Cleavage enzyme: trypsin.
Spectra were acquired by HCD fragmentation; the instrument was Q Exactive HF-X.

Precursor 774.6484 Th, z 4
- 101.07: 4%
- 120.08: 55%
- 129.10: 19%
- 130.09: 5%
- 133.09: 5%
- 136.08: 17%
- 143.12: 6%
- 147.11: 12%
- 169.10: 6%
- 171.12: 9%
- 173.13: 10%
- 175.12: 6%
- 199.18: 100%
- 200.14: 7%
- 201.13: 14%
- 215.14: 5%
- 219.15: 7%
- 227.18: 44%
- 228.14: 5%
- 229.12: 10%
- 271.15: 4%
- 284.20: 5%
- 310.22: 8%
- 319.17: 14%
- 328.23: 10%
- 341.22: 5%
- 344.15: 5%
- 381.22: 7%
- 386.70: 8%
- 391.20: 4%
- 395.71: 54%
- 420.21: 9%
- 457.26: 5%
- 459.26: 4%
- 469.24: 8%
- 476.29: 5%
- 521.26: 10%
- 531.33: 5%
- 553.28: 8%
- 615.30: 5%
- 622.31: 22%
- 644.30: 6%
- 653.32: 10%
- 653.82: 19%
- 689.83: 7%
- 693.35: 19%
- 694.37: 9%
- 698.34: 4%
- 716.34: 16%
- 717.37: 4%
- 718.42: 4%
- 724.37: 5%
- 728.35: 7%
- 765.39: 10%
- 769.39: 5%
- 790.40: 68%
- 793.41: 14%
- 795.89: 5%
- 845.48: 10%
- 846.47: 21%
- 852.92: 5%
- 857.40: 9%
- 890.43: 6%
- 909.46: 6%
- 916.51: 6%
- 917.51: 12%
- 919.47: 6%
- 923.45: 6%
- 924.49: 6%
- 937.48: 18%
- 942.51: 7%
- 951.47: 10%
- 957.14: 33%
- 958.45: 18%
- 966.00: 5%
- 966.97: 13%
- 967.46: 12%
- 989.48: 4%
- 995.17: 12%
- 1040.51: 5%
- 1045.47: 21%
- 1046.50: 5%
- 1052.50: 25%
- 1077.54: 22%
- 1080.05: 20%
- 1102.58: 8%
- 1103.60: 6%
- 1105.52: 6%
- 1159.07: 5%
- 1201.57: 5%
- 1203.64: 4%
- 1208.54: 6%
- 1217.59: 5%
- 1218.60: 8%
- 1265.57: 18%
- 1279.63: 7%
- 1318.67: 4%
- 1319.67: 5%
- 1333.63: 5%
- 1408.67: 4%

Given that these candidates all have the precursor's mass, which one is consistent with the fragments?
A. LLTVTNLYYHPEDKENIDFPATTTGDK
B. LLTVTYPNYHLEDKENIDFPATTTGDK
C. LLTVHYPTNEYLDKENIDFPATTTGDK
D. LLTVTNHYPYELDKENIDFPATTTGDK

D. Looking at matched b and y ions, we get 20 for A, 20 for B, 20 for C and 23 for D.

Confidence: 99%
Ion assignments: 120.08 immonium F, 129.10 y1-H2O, 130.09 y1-NH3, 136.08 immonium Y, 147.11 y1, 169.10 PA internal, 173.13 TV-CO internal, 199.18 a2, 200.14 NI-CO internal, 201.13 TV internal, 215.14 LT internal, 227.18 b2, 228.14 NI internal, 310.22 b3-H2O, 328.23 b3, 381.22 b7-H2O^2, 386.70 y8-H2O^2, 395.71 y8^2, 420.21 y4, 469.24 y9^2, 521.26 y5, 622.31 y6, 693.35 y7, 769.39 b19^3, 790.40 y8, 890.43 y23^3, 919.47 y9-H2O, 923.45 y24^3, 937.48 y9, 942.51 b8, 957.14 y25^3, 966.00 b16^2, 1052.50 y10, 1077.54 y19^2, 1080.05 b18^2, 1159.07 y20^2, 1279.63 y12, 1408.67 y13
Likely co-fragmented peptide: VEDTGQAGAWLVSGR [z=2] - 175.12 y1, 229.12 b2, 344.15 b3, 531.33 y5, 845.48 y8, 916.51 y9